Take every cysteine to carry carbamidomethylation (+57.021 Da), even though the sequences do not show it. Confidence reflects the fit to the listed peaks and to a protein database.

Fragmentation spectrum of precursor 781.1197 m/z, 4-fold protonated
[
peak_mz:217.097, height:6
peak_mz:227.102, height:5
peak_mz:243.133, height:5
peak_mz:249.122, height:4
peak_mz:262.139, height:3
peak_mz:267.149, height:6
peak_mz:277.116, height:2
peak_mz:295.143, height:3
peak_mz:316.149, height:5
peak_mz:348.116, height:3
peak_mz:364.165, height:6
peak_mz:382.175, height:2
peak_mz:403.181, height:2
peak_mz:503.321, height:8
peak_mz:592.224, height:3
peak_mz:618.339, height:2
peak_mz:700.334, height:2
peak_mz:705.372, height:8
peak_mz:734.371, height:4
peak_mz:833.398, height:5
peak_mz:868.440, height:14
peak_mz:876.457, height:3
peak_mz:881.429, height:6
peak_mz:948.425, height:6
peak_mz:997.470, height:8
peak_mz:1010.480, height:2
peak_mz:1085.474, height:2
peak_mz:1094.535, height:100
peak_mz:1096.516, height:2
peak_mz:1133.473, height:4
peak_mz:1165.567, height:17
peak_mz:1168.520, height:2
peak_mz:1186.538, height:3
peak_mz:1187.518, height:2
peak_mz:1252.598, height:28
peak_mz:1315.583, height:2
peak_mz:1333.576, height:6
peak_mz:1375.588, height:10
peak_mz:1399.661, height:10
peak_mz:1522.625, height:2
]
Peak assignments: 262.139 -> y2 +DK; 503.321 -> y4 +LK; 618.339 -> y5 +D; 705.372 -> y6 +S; 868.440 -> y7 +Y; 997.470 -> y8 +E; 1094.535 -> y9 +P; 1165.567 -> y10 +A; 1252.598 -> y11 +S; 1399.661 -> y12 +F; 700.334 -> y12^2+; 316.149 -> b3 +SLD; 403.181 -> b4 +S; 1085.474 -> b9; 1186.538 -> b10 +T; 1333.576 -> b11 +F; 1010.480 -> y17-17^2+; 1168.520 -> b10-18; 1315.583 -> b11-18; 227.102 -> int(PE); 243.133 -> int(LE); 249.122 -> int(TF); 267.149 -> int(FF-28); 277.116 -> int(EF); 295.143 -> int(FF); 364.165 -> int(FFS-18); 382.175 -> int(FFS); 592.224 -> int(PEYSD)
Call: SLDSYEFKDTFLEFFSAPEYSDLKDK
Confidence: confident, 99%
Monoisotopic mass: 3120.4492 Da
Error: +0.2 ppm
Bond coverage: 15 of 25
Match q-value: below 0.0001
Source protein: Leukotriene A(4) hydrolase (SMACR_06601, A0A8S9A0U2)
Species: Sordaria macrospora
Neutral mass: 3120.450 Da
Order taken from the database: S1-D3, Y5-D9, L12-F14, L23-K24, D25-K26

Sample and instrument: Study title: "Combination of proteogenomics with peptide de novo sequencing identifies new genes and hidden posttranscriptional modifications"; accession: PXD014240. The biological source of the sample is Sordaria macrospora. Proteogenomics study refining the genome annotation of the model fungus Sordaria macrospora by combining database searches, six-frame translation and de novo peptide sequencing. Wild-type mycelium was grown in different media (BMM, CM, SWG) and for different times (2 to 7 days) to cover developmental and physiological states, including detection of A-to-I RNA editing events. Sample details: strain: R19027 (wild type); genotype: wild type; genome: PRJNA391581; material: mycelium; time: 7 days; medium: BMM liquid medium; method: trypsin digestion, pH 8. Digestion protease: trypsin.